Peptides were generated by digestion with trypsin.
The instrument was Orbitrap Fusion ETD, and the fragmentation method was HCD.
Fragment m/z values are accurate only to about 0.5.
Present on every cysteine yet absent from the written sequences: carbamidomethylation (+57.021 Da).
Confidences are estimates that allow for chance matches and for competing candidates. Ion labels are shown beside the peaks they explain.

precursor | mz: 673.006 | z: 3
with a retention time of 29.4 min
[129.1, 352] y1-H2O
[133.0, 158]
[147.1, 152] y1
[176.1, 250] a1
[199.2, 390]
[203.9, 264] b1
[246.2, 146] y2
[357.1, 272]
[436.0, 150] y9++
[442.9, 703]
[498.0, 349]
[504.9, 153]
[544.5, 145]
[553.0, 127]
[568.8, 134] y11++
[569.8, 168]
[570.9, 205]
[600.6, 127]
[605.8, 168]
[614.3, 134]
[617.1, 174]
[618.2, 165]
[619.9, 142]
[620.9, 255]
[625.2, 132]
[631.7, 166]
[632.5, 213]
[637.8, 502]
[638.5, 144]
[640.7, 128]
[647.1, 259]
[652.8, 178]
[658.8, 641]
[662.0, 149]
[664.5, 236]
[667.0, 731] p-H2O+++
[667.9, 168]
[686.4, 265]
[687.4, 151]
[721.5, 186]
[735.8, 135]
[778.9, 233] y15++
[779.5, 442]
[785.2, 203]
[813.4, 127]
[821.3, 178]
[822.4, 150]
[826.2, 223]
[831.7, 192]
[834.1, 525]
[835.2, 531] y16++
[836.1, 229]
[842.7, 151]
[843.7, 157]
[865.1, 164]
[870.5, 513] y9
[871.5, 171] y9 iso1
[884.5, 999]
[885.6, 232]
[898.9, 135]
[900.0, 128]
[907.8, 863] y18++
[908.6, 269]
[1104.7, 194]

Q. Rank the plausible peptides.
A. [+43.0058]-CGSLGNIHHKPGGGQVEVK
How sure: 90%

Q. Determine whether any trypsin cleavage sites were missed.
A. There are none.

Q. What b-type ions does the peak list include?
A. b1.